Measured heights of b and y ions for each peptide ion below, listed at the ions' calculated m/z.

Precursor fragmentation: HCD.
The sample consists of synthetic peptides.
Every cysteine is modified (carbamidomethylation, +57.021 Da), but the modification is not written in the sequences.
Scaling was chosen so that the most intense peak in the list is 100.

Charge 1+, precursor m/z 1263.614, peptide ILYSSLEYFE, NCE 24
  {806.429, 100.0%} (b7)
  {969.493, 78.0%} (b8)
  {1116.561, 60.0%} (b9)
  {677.387, 38.0%} (b6)
  {564.303, 23.0%} (b5)
  {477.271, 12.0%} (b4)
  {1037.446, 12.0%} (y8)
  {227.175, 10.0%} (b2)

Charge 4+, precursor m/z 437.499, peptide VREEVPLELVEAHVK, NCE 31
  {514.262, 100.0%} (b4)
  {613.330, 53.0%} (b5)
  {583.320, 29.0%} (y5)
  {454.277, 20.0%} (y4)
  {682.388, 19.0%} (y6)
  {795.472, 15.0%} (y7)
  {924.515, 15.0%} (y8)
  {378.889, 12.0%} (y10(3+))
  {383.240, 10.0%} (y3)
  {567.830, 7.0%} (y10(2+))
  {385.219, 6.0%} (b3)
  {1037.599, 6.0%} (y9)
  {147.113, 5.0%} (y1)
  {246.181, 5.0%} (y2)
  {256.177, 4.0%} (b2)
  {257.635, 4.0%} (b4(2+))
  {341.698, 4.0%} (y6(2+))
  {355.695, 4.0%} (b6(2+))
  {227.642, 3.0%} (y4(2+))
  {398.240, 2.0%} (y7(2+))
  {519.303, 2.0%} (y9(2+))
  {823.467, 2.0%} (b7)
  {952.510, 2.0%} (b8)
  {292.164, 1.0%} (y5(2+))

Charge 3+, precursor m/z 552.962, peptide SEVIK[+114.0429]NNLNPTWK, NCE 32
  {217.082, 100.0%} (b2)
  {531.293, 83.0%} (y4)
  {645.336, 43.0%} (y5)
  {316.150, 29.0%} (b3)
  {333.192, 27.0%} (y2)
  {614.825, 26.0%} (y9(2+))
  {986.505, 25.0%} (y8)
  {671.372, 21.0%} (b5)
  {147.113, 15.0%} (y1)
  {758.420, 13.0%} (y6)
  {872.462, 12.0%} (y7)
  {434.240, 11.0%} (y3)
  {1228.643, 9.0%} (y9)
  {266.150, 6.0%} (y4(2+))
  {662.846, 5.0%} (b11(2+))
  {720.902, 5.0%} (y11(2+))
  {429.234, 4.0%} (b4)
  {612.323, 3.0%} (b10(2+))
  {899.458, 3.0%} (b7)
  {785.415, 2.0%} (b6)

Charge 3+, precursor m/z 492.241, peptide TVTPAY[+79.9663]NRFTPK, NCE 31
  {587.276, 100.0%} (y9(2+))
  {201.123, 56.0%} (b2)
  {637.800, 55.0%} (y10(2+))
  {244.166, 51.0%} (y2)
  {492.221, 38.0%} (b8(2+))
  {538.750, 19.0%} (y8(2+))
  {616.279, 14.0%} (b10(2+))
  {1076.492, 14.0%} (y8)
  {147.113, 13.0%} (y1)
  {302.171, 9.0%} (b3)
  {1005.455, 9.0%} (y7)
  {345.213, 5.0%} (y3)
  {762.426, 4.0%} (y6)
  {1173.545, 3.0%} (y9)
  {503.231, 2.0%} (y7(2+))

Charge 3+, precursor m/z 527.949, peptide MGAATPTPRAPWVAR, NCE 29
  {725.899, 100.0%} (y14(2+))
  {575.828, 42.0%} (y10(2+))
  {697.389, 30.0%} (y13(2+))
  {661.870, 28.0%} (y12(2+))
  {626.352, 22.0%} (y11(2+))
  {189.069, 13.0%} (b2)
  {260.106, 11.0%} (b3)
  {175.119, 4.0%} (y1)
  {476.777, 3.0%} (y8(2+))
  {331.143, 2.0%} (b4)

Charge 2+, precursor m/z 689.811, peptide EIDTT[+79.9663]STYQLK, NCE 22
  {1136.487, 100.0%} (y9)
  {568.747, 49.0%} (y9(2+))
  {260.197, 43.0%} (y2)
  {739.398, 40.0%} (y6)
  {147.113, 33.0%} (y1)
  {243.134, 33.0%} (b2)
  {652.366, 33.0%} (y5)
  {551.319, 31.0%} (y4)
  {920.412, 31.0%} (y7)
  {1021.460, 27.0%} (y8)
  {388.255, 25.0%} (y3)
  {511.234, 16.0%} (y8(2+))
  {625.289, 13.0%} (y10(2+))
  {358.161, 7.0%} (b3)
  {459.209, 7.0%} (b4)
  {1119.424, 7.0%} (b9)

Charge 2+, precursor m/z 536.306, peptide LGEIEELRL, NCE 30
  {659.372, 100.0%} (y5)
  {958.520, 94.0%} (y8)
  {772.456, 68.0%} (y6)
  {300.155, 52.0%} (b3)
  {171.113, 34.0%} (b2)
  {530.330, 28.0%} (y4)
  {901.499, 26.0%} (y7)
  {401.287, 18.0%} (y3)
  {288.203, 10.0%} (y2)
  {132.102, 9.0%} (y1)
  {940.510, 9.0%} (b8)
  {470.759, 8.0%} (b8(2+))
  {413.239, 4.0%} (b4)
  {330.190, 3.0%} (y5(2+))
  {386.732, 3.0%} (y6(2+))

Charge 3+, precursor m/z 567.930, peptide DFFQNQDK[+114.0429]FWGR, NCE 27
  {720.344, 100.0%} (y10(2+))
  {565.288, 54.0%} (y4)
  {418.220, 47.0%} (y3)
  {263.103, 39.0%} (b2)
  {232.140, 32.0%} (y2)
  {582.781, 24.0%} (y8(2+))
  {646.810, 21.0%} (y9(2+))
  {1164.554, 21.0%} (y8)
  {922.453, 15.0%} (y6)
  {807.426, 12.0%} (y5)
  {404.217, 9.0%} (y5(2+))
  {175.119, 8.0%} (y1)
  {1050.512, 8.0%} (y7)
  {410.171, 5.0%} (b3)
  {461.730, 5.0%} (y6(2+))
  {525.759, 5.0%} (y7(2+))
  {538.230, 3.0%} (b4)